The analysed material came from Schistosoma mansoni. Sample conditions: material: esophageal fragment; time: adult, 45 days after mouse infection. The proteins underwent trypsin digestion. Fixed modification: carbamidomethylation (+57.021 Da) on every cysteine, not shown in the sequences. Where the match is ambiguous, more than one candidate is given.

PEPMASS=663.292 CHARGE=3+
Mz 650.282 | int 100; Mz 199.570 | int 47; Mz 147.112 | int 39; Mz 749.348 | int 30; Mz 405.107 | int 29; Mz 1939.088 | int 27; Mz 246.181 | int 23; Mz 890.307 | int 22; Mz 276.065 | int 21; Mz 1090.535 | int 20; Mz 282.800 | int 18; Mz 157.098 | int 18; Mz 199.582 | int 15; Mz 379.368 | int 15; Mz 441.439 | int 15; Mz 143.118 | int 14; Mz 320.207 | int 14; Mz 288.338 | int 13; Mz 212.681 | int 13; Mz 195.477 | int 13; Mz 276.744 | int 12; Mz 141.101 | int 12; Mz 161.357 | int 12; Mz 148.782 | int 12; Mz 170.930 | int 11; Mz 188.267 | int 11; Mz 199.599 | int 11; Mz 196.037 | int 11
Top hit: VGLNQHCDSNNVCDEVK
Reliability: 90%
Modifications: only the fixed ones
Matched intensity: 40%
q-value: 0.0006
Neutral mass: 1986.854 Da
Ions assigned: y1 147.112, y2 246.181, y5 650.282, y6 749.348, b2 157.098, internal CDE 405.107